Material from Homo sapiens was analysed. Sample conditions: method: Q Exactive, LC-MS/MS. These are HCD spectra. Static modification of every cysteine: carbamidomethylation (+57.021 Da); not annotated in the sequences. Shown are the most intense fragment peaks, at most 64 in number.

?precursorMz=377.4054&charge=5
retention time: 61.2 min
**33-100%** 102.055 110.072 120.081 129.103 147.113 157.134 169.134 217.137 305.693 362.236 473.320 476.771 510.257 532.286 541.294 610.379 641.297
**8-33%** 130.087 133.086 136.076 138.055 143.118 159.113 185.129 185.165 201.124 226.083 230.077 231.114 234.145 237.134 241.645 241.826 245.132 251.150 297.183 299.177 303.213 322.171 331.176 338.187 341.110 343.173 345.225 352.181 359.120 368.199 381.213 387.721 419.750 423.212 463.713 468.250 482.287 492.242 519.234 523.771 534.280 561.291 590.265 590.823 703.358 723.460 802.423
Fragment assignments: 147.113 y1 +K; 303.213 y2 +R; 473.320 y4 +GL; 610.379 y5 +H; 305.693 y5^2+; 723.460 y6 +I; 362.236 y6^2+; 241.826 y6^3+; 419.750 y7^2+ +D; 476.771 y8^2+ +N; 541.294 y9^2+ +E; 590.823 y10^2+ +V; 185.129 b2 +LA; 703.358 b6; 352.181 b6^2+; 802.423 b7 +V; 129.103 y1-H2O; 130.087 y1-NH3; 297.183 y5-NH3^2+; 468.250 y8-NH3^2+; 532.286 y9-H2O^2+; 343.173 b6-H2O^2+; 157.134 a2; 230.077 int. ND; 251.150 int. IH; 341.110 int. END-H2O; 359.120 int. END; 519.234 int. M(ox)RQS; 102.055 immonium E; 110.072 immonium H
Suggested sequence: LAM(ox)RQSVENDIHGLRK
Assignment confidence: 99%
Monoisotopic mass: 1881.9843 Da
Explained intensity: 57%
Bond coverage: 10 of 15
Protein: Keratin, type I cytoskeletal 18 (KRT18, P05783)
Taxon: Homo sapiens
Residues whose order the peaks leave open: L1-A2, M3-S6, G13-L14